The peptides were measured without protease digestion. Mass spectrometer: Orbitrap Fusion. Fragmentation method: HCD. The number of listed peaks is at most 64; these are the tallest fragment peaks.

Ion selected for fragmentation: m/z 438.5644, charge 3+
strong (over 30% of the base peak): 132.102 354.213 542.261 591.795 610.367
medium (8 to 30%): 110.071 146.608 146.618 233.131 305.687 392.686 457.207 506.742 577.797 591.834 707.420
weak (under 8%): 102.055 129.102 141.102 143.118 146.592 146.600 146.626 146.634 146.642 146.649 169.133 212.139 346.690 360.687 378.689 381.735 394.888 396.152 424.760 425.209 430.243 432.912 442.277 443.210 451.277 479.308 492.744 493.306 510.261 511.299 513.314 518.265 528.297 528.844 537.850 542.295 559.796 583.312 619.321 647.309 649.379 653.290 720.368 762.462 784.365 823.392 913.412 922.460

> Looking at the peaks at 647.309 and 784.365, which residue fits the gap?
The step is 137.056; histidine (H) has residue mass 137.059 and matches it.

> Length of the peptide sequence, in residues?
11 amino acid residues.

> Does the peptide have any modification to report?
Yes. On the peptide: oxidation on M1.

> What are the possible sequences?
M[+15.9949]LKEEHEVAVL
Estimated probability: 99%

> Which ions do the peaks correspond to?
y1 (132.102); b4 (518.265); b5 (647.309); b6 (784.365); b6 2+ (392.686); b7 (913.412); b7 2+ (457.207); b8 2+ (506.742); b9 2+ (542.261); b10 2+ (591.795); b5-CH4SO (583.312); b6-CH4SO (720.368); a2 (233.131); int(EEH) (396.152); imm(E) (102.055); imm(H) (110.071)

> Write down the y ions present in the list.
y1.